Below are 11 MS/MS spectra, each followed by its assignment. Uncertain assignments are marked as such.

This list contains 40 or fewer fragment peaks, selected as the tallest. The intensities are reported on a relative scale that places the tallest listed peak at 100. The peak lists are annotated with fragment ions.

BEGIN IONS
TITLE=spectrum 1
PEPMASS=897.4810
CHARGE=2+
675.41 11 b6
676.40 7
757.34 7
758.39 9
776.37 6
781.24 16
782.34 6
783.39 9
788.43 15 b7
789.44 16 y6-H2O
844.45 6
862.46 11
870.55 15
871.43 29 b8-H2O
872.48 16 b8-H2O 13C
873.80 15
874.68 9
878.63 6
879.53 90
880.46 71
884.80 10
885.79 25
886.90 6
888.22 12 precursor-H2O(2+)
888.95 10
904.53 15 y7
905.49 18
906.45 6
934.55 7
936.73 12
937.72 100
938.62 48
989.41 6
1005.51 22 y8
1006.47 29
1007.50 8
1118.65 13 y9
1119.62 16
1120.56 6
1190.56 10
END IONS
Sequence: LDYVLALTPQDFLER at M+1
Estimated confidence: likely, 65%

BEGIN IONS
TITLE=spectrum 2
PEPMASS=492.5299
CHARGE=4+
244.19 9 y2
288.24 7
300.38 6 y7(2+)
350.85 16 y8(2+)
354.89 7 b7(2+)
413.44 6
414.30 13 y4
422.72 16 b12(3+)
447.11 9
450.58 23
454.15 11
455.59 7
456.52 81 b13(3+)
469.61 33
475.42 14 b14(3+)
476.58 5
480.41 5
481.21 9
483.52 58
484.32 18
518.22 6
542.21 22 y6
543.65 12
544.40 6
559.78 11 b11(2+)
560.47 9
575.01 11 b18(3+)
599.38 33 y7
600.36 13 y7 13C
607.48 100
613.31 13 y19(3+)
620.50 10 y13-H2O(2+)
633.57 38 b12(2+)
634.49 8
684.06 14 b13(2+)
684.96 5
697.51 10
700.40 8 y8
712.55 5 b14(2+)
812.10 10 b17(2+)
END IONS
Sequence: KHVASGKPLAEFTGGAAVPK at M+2
Estimated confidence: near certain, 99%
Molecular formula: C89H145N25O25
Cleavages seen: 9 of 19
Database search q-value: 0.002
Order not shown by the fragments: H2-K7, P8-E11, G15-A16, P19-K20

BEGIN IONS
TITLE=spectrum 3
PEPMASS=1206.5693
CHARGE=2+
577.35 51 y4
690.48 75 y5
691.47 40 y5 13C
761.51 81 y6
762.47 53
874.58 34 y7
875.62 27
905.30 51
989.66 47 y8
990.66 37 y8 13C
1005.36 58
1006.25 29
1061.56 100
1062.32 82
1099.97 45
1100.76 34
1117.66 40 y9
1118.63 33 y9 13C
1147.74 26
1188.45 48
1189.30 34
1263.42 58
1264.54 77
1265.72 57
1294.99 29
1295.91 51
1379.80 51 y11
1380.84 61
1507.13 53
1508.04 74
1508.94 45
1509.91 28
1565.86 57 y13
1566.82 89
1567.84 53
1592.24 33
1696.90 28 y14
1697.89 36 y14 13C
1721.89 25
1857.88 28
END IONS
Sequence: LVNLNC[+57.0215]MGEDFQDLALC[+57.0215]ELR at M+2
Estimated confidence: long shot, 35%
Next best: LVNLN[+0.9840]C[+57.0215]MGEDFQDLALC[+57.0215]ELR at M+1 (long shot, 30%); LVN[+0.9840]LNC[+57.0215]MGEDFQDLALC[+57.0215]ELR at M+1 (long shot, 30%)

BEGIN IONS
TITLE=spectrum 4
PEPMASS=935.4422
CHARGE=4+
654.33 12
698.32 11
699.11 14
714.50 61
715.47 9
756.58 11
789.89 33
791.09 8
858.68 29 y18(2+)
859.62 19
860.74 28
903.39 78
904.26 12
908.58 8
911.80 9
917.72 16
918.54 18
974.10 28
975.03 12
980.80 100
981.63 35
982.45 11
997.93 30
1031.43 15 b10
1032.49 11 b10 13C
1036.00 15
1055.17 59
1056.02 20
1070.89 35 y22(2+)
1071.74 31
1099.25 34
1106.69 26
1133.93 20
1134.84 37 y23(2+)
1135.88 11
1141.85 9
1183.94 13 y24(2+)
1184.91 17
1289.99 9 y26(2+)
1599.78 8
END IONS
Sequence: ADEEMGDALVKPDPEPEVVPSSASDPVKDEAAADAGK at M+2
Estimated confidence: toss-up, 60%

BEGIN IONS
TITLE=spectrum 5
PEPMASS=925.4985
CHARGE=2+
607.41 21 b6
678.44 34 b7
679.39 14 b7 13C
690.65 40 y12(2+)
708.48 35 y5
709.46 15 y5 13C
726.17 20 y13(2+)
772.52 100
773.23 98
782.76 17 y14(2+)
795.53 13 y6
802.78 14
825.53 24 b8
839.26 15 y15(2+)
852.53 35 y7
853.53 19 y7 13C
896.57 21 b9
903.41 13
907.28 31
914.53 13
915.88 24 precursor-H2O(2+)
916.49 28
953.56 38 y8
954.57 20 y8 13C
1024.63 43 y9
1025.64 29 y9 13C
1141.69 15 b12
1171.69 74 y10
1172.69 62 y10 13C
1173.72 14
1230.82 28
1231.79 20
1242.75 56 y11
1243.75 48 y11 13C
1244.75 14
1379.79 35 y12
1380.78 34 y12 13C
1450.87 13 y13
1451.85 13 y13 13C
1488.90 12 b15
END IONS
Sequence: TALLAHAFATGSPLHWR at M+1
Estimated confidence: near certain, 99%
Molecular formula: C86H129N25O21
Cleavages seen: 12 of 16
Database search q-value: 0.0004
Order not shown by the fragments: T1-A2, P13-H15, W16-R17

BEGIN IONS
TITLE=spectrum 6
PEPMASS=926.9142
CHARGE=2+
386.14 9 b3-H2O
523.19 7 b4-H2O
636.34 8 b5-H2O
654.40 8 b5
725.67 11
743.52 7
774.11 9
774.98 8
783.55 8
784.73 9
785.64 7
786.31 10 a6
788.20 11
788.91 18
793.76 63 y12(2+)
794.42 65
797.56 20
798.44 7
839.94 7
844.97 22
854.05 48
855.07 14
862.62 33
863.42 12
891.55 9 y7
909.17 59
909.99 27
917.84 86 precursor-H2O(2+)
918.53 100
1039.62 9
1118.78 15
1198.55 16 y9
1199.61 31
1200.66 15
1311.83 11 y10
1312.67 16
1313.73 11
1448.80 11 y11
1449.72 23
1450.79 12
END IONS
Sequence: EHHHIC[+57.0215]FGC[+57.0215]NYHLK at M+1
Estimated confidence: toss-up, 60%
Next best: EHHHIC[+57.0215]FGC[+57.0215]N[+0.9840]YHLK (long shot, 25%)

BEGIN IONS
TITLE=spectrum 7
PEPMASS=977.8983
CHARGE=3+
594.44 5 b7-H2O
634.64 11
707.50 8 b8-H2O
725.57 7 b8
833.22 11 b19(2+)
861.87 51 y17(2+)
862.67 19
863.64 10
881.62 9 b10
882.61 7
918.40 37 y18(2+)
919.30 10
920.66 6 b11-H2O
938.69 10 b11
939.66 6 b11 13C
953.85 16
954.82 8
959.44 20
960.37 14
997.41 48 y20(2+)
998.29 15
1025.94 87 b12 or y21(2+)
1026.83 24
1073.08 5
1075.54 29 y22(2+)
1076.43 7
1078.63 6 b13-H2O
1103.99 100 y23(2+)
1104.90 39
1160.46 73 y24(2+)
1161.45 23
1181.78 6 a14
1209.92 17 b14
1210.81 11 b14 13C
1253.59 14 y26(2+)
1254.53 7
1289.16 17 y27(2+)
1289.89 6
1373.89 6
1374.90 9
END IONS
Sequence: AALVASVLGVGSALGAQ[+0.9840]VVSGRPVPLSLDAR
Estimated confidence: toss-up, 50%
Next best: AALVASVLGVGSALGAQVVSGRPVPLSLDAR at M+1 (toss-up, 40%)

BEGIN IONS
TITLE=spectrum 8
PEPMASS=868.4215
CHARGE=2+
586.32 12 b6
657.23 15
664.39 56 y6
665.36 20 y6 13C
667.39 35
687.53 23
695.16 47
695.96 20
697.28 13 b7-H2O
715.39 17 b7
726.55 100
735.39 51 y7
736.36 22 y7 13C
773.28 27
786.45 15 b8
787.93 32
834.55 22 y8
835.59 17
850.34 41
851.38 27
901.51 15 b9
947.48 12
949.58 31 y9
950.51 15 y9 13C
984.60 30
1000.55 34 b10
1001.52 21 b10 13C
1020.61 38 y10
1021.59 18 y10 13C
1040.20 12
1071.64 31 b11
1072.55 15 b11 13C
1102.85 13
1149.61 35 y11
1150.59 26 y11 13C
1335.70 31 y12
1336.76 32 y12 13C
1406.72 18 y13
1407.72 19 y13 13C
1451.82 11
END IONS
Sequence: TGAVAWEADVASQQSSK at M+1
Estimated confidence: near certain, 99%
Molecular formula: C73H115N21O28
Cleavages seen: 8 of 16
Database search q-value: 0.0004
Order not shown by the fragments: T1-V4, S12-K17

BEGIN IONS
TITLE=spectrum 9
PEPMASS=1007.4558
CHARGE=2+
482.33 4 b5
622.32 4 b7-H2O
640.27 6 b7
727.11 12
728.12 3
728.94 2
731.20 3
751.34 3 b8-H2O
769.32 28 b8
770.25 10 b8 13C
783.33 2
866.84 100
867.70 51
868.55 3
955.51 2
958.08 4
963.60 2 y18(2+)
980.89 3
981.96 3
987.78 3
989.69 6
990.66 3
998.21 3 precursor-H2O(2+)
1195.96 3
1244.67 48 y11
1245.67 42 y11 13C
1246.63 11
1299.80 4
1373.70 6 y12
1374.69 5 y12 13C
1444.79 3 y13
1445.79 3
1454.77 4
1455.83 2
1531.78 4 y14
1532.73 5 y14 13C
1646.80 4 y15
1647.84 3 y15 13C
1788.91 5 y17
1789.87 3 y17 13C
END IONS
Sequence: SHAADSAEPGSSSYYNTLR at M+1
Estimated confidence: very likely, 90%
Molecular formula: C84H125N25O33
Cleavages seen: 7 of 18
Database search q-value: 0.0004
Order not shown by the fragments: P9-R19

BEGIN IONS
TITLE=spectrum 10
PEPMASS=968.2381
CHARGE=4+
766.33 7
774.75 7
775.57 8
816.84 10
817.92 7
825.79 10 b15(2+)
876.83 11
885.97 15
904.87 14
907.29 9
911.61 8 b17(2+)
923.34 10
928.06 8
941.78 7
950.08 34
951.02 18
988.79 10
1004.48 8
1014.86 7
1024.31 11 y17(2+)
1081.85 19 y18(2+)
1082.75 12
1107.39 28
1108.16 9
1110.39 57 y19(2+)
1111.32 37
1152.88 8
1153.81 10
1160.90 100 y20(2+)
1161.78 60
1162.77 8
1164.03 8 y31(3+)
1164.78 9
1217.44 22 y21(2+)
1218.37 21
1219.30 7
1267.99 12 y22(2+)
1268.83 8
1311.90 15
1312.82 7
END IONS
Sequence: SKYPLAAQLFQSTITGDAYSDFLTTLC[+57.0215]YDHIVTK at M+2
Estimated confidence: very likely, 90%
Molecular formula: C176H267N41O55S
Cleavages seen: 7 of 33
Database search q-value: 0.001
Order not shown by the fragments: S1-Y3, P4-S12, A18-K34

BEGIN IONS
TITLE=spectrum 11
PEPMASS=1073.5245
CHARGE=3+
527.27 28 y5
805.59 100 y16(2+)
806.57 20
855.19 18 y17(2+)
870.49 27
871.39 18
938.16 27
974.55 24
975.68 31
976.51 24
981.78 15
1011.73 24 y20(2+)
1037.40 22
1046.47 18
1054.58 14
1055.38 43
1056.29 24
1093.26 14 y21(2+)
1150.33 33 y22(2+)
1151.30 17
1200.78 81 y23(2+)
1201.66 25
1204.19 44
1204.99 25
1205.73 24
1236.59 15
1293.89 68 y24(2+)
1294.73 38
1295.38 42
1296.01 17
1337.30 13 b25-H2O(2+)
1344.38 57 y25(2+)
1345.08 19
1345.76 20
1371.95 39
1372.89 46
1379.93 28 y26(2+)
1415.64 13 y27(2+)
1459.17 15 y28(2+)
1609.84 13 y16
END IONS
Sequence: WDSAATWTNYANQVPVSGADKDVTLPPGTR at M+1
Estimated confidence: very likely, 90%
Molecular formula: C142H213N39O47
Cleavages seen: 12 of 29
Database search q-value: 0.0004
Order not shown by the fragments: W1-D2, A11-Q13, P15-L25, P26-R30

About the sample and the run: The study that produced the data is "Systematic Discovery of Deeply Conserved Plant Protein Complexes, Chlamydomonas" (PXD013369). Biological source: Chlamydomonas reinhardtii. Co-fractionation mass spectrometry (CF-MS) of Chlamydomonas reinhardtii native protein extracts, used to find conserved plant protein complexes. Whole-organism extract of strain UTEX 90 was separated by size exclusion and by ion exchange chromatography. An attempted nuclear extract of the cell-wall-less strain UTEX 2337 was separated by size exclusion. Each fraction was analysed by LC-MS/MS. Proteolysis: trypsin. Fragment tolerance: 0.5 m/z.